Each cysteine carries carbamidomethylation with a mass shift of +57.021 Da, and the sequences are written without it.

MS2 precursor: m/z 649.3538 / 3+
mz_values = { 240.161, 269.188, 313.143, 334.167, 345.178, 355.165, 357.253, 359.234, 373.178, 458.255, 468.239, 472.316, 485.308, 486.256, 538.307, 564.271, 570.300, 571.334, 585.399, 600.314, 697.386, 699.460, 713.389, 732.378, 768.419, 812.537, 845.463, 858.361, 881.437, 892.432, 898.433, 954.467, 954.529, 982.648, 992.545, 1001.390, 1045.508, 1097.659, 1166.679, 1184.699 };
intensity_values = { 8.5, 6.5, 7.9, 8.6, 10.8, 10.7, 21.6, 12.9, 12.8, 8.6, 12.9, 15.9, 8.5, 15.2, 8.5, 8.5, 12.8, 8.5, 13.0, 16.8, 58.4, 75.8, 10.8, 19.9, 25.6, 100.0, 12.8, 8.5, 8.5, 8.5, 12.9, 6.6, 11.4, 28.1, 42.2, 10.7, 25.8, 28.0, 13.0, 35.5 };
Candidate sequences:
1. KEDLVFIFWAPDGAPLK, high, 99%
PTMs: none | Elemental formula: C95H140N20O24 | Theoretical neutral mass: 1945.0349 Da | Share of listed intensity explained: 30% | Bond coverage: 8 of 16 | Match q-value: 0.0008
Peak labels: 357.253 = y3, 485.308 = y5, 697.386 = y7, 768.419 = y8, 373.178 = b3, 486.256 = b4, 845.463 = b7, 992.545 = b8, 355.165 = b3-H2O, 468.239 = b4-H2O, 345.178 = a3

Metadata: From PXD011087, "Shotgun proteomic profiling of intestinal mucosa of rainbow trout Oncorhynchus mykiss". Taxon: Oncorhynchus mykiss. Digested with trypsin. The data come from TripleTOF 5600.